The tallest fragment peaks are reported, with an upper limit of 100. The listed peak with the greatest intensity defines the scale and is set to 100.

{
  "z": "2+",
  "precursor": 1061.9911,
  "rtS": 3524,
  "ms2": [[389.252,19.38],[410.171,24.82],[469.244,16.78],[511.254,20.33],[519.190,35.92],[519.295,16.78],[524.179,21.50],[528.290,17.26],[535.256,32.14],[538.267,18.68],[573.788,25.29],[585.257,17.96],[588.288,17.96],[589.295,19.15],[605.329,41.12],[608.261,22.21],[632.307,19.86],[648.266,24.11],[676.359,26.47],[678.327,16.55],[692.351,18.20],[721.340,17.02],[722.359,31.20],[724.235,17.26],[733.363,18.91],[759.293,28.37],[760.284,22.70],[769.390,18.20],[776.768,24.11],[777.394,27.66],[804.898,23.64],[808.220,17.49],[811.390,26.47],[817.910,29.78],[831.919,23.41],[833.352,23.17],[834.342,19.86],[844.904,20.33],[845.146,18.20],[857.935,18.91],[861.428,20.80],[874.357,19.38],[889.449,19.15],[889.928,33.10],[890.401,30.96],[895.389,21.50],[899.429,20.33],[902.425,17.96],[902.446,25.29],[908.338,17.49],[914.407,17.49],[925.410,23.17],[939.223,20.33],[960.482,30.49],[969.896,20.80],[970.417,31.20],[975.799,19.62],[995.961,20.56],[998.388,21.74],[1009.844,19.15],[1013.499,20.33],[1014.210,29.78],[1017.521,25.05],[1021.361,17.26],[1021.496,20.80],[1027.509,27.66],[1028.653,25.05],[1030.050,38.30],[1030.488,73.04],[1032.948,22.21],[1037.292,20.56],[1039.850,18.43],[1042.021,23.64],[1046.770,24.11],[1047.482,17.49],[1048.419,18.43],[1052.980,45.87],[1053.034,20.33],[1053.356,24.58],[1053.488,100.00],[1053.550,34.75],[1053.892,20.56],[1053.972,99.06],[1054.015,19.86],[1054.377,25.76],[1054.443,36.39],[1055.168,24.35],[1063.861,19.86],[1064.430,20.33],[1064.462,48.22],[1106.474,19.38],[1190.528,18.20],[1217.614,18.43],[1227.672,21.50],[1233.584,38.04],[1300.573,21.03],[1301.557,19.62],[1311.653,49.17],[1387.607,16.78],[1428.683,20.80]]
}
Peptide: DETGNLM(ox)ISEGHFASETIR
Match probability: 65%
Competing matches: -
Observed mass: 2121.968 Da
Peaks accounted for: 389.252 = y3; 605.329 = y5; 676.359 = y6; 960.482 = y8; 1017.521 = y9; 573.788 = y10 2+; 1233.584 = y11; 889.449 = y16 2+; 890.401 = b8; 1106.474 = b10; 1300.573 = b12; 588.288 = y5-NH3; 995.961 = y18-NH3 2+; 759.293 = b7-H2O; 760.284 = b7-NH3; 1052.980 = p-H2O 2+; 1053.488 = p-NH3 2+

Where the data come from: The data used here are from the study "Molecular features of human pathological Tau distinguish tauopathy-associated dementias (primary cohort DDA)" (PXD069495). Sample source (organism): Homo sapiens. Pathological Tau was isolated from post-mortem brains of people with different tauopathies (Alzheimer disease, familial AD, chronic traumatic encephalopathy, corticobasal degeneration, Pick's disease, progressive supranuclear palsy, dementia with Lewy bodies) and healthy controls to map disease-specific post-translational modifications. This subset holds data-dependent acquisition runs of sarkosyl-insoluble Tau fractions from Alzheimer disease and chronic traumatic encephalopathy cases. The digestion used trypsin. Instrument: timsTOF Pro.